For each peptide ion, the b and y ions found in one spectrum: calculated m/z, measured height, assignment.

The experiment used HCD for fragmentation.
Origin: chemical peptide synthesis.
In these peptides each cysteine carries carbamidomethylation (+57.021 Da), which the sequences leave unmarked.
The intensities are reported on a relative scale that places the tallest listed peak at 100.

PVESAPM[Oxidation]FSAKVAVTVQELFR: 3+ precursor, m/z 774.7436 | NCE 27
175.119/9.6 "y1+"; 197.128/44.7 "b2+"; 326.171/30.0 "b3+"; 484.240/14.5 "b5+"; 630.818/11.6 "b12++"
645.382/10.8 "y11++"; 692.373/11.1 "y5+"; 766.395/25.9 "b15++"; 892.489/21.4 "y7+"; 919.995/51.8 "y16++"
991.557/15.8 "y8+"; 999.030/26.6 "y18++"; 1062.594/18.5 "y9+"; 1063.551/100.0 "y19++"; 1113.085/14.6 "y20++"
1161.663/13.0 "y10+"

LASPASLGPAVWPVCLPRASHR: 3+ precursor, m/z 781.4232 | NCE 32
175.119/26.8 "y1+"; 185.128/16.4 "b2+"; 272.160/5.6 "b3+"; 369.213/5.8 "b4+"; 596.822/18.9 "y10++"
626.348/3.5 "y5+"; 689.862/17.3 "y11++"; 739.396/11.7 "y12++"; 823.441/56.4 "y14++"; 851.952/100.0 "y15++"
908.494/22.7 "y16++"; 952.010/25.9 "y17++"; 987.528/13.4 "y18++"; 1036.055/13.1 "y19++"; 1192.637/10.8 "y10+"

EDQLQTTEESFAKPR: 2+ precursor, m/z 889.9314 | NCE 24
272.172/65.7 "y2+"; 373.135/48.5 "b3+"; 400.267/26.4 "y3+"; 471.304/11.9 "y4+"; 486.219/24.3 "b4+"
614.278/14.4 "b5+"; 618.372/10.8 "y5+"; 647.325/13.9 "y11++"; 703.867/38.1 "y12++"; 705.404/26.6 "y6+"
715.326/7.4 "b6+"; 767.897/60.4 "y13++"; 825.410/17.4 "y14++"; 834.447/19.2 "y7+"; 963.489/26.9 "y8+"
1064.537/47.6 "y9+"; 1074.459/15.7 "b9+"; 1165.585/100.0 "y10+"; 1293.643/56.5 "y11+"; 1406.727/18.7 "y12+"

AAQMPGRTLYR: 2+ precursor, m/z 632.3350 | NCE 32
136.074/11.3 "imm Y"; 143.081/18.1 "b2+"; 175.119/75.5 "y1+"; 271.140/100.0 "b3+"; 338.182/3.4 "y2+"
402.181/8.2 "b4+"; 431.748/21.1 "y7++"; 497.269/14.4 "y8++"; 552.314/10.3 "y4+"; 561.298/14.5 "y9++"
596.816/10.1 "y10++"; 712.356/5.4 "b7+"; 862.489/14.2 "y7+"; 926.488/9.9 "b9+"; 993.530/4.3 "y8+"
1089.551/40.2 "b10+"

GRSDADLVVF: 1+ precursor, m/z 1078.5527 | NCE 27
166.086/0.6 "y1+"; 214.130/4.0 "b2+"; 301.162/2.5 "b3+"; 416.189/31.0 "b4+"; 487.226/4.7 "b5+"
602.253/100.0 "b6+"; 715.337/7.6 "b7+"; 814.405/15.1 "b8+"; 913.474/31.4 "b9+"

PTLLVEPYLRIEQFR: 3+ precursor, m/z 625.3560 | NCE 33
175.119/17.7 "y1+"; 199.108/38.8 "b2+"; 290.148/2.4 "y4++"; 312.192/23.1 "b3+"; 322.187/2.9 "y2+"
425.276/11.7 "b4+"; 450.246/7.4 "y3+"; 524.344/3.0 "b5+"; 562.814/2.3 "y8++"; 611.341/61.7 "y9++"
675.862/37.0 "y10++"; 692.373/5.4 "y5+"; 725.396/92.9 "y11++"; 781.938/85.9 "y12++"; 838.480/100.0 "y13++"
889.004/66.2 "y14++"

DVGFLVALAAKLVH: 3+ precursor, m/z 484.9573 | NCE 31
156.077/94.0 "y1+"; 215.103/60.8 "b2+"; 255.145/17.5 "y2+"; 272.124/25.6 "b3+"; 319.703/6.9 "y6++"
368.229/13.1 "y3+"; 376.245/16.2 "y7++"; 411.763/33.5 "y8++"; 461.298/46.7 "y9++"; 496.324/11.7 "y4+"
517.840/33.5 "y10++"; 567.361/33.3 "y5+"; 619.885/54.6 "y12++"; 638.398/60.0 "y6+"; 751.482/42.0 "y7+"
822.520/100.0 "y8+"; 921.588/28.9 "y9+"

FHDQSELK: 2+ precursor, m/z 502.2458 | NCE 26
147.113/16.3 "y1+"; 260.197/27.0 "y2+"; 285.135/55.0 "b2+"; 372.651/0.6 "b6++"; 389.239/1.1 "y3+"
400.162/8.1 "b3+"; 428.712/100.0 "y7++"; 476.271/4.0 "y4+"; 528.220/3.6 "b4+"; 604.330/9.1 "y5+"
615.252/2.5 "b5+"; 719.357/72.5 "y6+"; 744.295/18.4 "b6+"; 856.416/4.7 "y7+"; 857.379/9.7 "b7+"

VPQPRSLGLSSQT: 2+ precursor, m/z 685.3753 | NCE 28
120.066/5.6 "y1+"; 197.128/21.8 "b2+"; 248.124/22.4 "y2+"; 325.187/20.0 "b3+"; 335.156/10.9 "y3+"
418.243/2.2 "b8++"; 422.188/4.3 "y4+"; 474.785/5.6 "b9++"; 518.301/13.2 "b10++"; 523.285/4.3 "y10++"
535.272/1.3 "y5+"; 561.817/14.0 "b11++"; 587.315/4.3 "y11++"; 592.294/5.5 "y6+"; 625.846/40.9 "b12++"
635.841/100.0 "y12++"; 665.373/3.9 "b6+"; 778.457/15.7 "b7+"; 835.478/9.6 "b8+"; 948.562/33.1 "b9+"
1035.595/30.3 "b10+"; 1045.564/82.1 "y10+"; 1122.627/29.5 "b11+"; 1173.622/23.4 "y11+"; 1250.685/3.8 "b12+"
1270.675/8.1 "y12+"

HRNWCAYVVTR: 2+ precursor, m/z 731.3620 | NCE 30
175.119/67.6 "y1+"; 294.167/17.6 "b2+"; 413.182/11.8 "b6++"; 494.714/58.6 "b7++"; 544.248/37.6 "b8++"
593.782/12.3 "b9++"; 594.290/11.4 "b4+"; 662.833/15.9 "y10++"; 868.435/9.4 "y7+"; 988.421/11.1 "b7+"
1054.514/41.9 "y8+"; 1087.489/36.8 "b8+"; 1168.557/100.0 "y9+"; 1186.557/13.2 "b9+"; 1287.605/14.6 "b10+"

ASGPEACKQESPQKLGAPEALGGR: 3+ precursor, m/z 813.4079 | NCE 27
159.076/2.8 "b2+"; 175.119/1.8 "y1+"; 232.140/1.3 "y2+"; 289.162/3.8 "y3+"; 313.151/1.9 "b4+"
350.193/3.9 "y7++"; 385.711/0.7 "y8++"; 402.246/1.5 "y4+"; 442.193/6.5 "b5+"; 470.764/1.3 "y10++"
473.283/7.1 "y5+"; 513.230/7.4 "b6+"; 534.812/14.6 "y11++"; 573.248/3.6 "b11++"; 598.841/1.1 "y12++"
602.326/2.2 "y6+"; 621.775/2.1 "b12++"; 647.367/32.4 "y13++"; 673.261/4.6 "b7+"; 685.804/7.0 "b13++"
690.883/33.3 "y14++"; 699.378/67.3 "y7+"; 749.851/14.0 "b14++"; 755.405/8.7 "y15++"; 770.416/16.7 "y8+"
806.393/60.6 "b15++"; 819.434/9.1 "y16++"; 827.437/100.0 "y9+"; 834.904/11.5 "b16++"; 870.423/27.5 "b17++"
883.481/9.1 "y17++"; 918.949/0.9 "b18++"; 929.415/3.2 "b9+"; 940.521/46.4 "y10+"; 963.497/17.7 "y18++"
983.470/2.6 "b19++"; 999.015/13.2 "y19++"; 1018.989/1.3 "b20++"; 1058.457/16.3 "b10+"; 1063.537/2.6 "y20++"
1068.616/9.8 "y11+"; 1112.063/4.7 "y21++"; 1132.552/1.0 "b23++"; 1140.574/3.7 "y22++"; 1145.489/22.2 "b11+"
1196.675/1.7 "y12+"; 1293.727/2.8 "y13+"; 1370.600/6.6 "b13+"; 1380.759/0.9 "y14+"; 1498.695/1.3 "b14+"
1925.986/0.7 "y18+"